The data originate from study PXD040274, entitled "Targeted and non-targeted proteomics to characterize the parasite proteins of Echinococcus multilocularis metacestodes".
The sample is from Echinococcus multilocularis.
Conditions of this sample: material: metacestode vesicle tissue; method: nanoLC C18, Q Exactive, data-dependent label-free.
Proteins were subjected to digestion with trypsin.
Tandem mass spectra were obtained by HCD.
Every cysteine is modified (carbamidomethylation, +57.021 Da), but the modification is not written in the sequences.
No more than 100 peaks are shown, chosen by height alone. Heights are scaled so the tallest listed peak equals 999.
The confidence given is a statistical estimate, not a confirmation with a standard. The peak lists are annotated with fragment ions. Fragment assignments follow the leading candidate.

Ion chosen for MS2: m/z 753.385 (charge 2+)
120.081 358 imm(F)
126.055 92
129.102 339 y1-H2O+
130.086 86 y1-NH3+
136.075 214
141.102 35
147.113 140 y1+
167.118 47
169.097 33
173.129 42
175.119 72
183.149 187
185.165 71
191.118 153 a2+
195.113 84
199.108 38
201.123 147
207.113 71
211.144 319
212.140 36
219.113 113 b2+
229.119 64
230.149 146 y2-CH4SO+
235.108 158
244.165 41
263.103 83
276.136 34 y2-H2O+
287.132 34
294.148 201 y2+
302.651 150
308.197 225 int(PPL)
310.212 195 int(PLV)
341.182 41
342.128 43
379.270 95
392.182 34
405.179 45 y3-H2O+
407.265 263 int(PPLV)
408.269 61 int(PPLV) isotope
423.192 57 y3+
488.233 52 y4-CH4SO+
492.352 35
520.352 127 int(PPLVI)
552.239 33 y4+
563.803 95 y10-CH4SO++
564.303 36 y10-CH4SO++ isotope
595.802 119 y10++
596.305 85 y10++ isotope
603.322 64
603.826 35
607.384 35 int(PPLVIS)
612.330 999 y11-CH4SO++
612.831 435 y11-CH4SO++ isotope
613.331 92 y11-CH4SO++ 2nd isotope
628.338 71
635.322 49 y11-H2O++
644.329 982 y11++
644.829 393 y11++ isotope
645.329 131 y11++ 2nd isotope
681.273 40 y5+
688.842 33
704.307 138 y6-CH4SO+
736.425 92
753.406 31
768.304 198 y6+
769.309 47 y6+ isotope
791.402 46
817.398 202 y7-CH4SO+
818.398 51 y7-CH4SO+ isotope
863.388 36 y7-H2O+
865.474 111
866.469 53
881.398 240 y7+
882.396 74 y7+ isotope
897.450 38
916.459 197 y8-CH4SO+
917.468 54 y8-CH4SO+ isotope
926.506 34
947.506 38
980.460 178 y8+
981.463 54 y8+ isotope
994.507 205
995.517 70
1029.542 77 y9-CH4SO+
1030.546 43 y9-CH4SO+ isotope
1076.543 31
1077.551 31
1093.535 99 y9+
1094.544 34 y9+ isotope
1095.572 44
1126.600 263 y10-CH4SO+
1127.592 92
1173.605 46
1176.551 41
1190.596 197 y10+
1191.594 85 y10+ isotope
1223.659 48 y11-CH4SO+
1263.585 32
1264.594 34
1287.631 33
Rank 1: FAPPLVISEEEM(+15.99)K
Certainty: 99%
Mods: oxidation on M12; Chemical formula: C68H108N14O22S; Intensity explained: 70%; Source protein: Ornithine aminotransferase (EmuJ_001032200, U6I0U1); Organism: Echinococcus multilocularis; Observed mass: 1504.755 Da; Stretches of unproven order: F1-A2